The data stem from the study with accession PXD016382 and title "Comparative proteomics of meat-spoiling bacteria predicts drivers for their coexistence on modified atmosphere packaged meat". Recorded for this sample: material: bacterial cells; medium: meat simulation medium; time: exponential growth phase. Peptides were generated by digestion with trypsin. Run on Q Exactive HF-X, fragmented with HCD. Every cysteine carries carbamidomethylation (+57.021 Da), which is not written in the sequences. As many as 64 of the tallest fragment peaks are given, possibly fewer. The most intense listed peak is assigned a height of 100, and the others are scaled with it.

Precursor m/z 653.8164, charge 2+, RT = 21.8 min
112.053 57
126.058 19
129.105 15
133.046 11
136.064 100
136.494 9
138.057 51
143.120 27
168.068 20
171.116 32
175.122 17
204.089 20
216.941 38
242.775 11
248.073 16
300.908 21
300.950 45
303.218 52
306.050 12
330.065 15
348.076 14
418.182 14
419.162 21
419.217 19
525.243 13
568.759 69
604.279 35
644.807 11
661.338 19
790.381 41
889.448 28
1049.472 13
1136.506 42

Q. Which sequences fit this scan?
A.
- VASCVENEDKR - secure

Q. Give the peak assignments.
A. 133.046 is immonium C(cam) | 143.120 is a2+ | 171.116 is b2+ | 175.122 is y1+ | 248.073 is SC internal | 303.218 is y2+ | 418.182 is b4+ | 525.243 is y8++ | 568.759 is y9++ | 604.279 is y10++ | 644.807 is parent-H2O++ | 661.338 is y5+ | 790.381 is y6+ | 889.448 is y7+ | 1049.472 is y8+ | 1136.506 is y9+

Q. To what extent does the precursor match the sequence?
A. Calculated m/z 653.8064 implies an error of +15.2 ppm.

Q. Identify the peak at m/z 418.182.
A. The peak at m/z 418.182 is assigned to b4+, which represents the first 4 residues (VASC), charge 1+.

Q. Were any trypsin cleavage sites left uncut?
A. Number missed: 1, directly after K10.